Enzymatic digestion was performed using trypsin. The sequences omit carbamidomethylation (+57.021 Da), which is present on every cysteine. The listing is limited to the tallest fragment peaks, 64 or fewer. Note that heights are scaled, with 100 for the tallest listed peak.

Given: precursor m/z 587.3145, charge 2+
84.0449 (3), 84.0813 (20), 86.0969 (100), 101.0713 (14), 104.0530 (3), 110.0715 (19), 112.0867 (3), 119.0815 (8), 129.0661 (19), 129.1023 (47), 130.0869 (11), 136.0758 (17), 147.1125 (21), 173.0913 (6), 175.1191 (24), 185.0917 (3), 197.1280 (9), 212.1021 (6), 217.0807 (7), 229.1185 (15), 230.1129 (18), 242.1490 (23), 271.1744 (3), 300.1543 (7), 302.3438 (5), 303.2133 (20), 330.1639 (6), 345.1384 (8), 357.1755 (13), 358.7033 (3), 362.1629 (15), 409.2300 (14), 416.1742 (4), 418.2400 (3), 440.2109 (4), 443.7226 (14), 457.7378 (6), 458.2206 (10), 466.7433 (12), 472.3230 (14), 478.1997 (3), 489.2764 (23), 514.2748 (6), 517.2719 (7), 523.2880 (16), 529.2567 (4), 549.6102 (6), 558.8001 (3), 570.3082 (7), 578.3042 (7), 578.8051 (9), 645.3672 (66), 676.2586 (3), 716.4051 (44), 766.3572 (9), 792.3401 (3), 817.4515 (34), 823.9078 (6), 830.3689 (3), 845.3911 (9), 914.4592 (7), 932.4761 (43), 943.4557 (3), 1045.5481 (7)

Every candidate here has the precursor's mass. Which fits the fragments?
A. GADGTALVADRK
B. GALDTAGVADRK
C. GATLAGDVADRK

B, namely GALDTAGVADRK. The matched b and y ions number 8 for A, 19 for B and 9 for C.

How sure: very strong
Fragment ions:
- 84.0813: immonium K-17
- 86.0969: immonium L/I
- 101.0713: a2
- 112.0867: immonium R-17
- 129.0661: b2
- 129.1023: y1-18
- 130.0869: y1-17
- 147.1125: y1
- 173.0913: internal TA
- 212.1021: internal TAG-18
- 217.0807: internal DT
- 229.1185: internal LD
- 230.1129: internal TAG
- 242.1490: b3
- 300.1543: internal ALD
- 303.2133: y2
- 330.1639: internal LDT
- 345.1384: internal DTAG
- 357.1755: b4
- 358.7033: y7(2+)
- 409.2300: y8(2+)
- 418.2400: y3
- 440.2109: b5-18
- 457.7378: y9-18(2+)
- 458.2206: b5
- 466.7433: y9(2+)
- 489.2764: y4
- 514.2748: y10-18(2+)
- 523.2880: y10(2+)
- 529.2567: b6
- 558.8001: y11(2+)
- 578.3042: parent-18(2+)
- 578.8051: parent-17(2+)
- 645.3672: y6
- 716.4051: y7
- 817.4515: y8
- 914.4592: y9-18
- 932.4761: y9
- 1045.5481: y10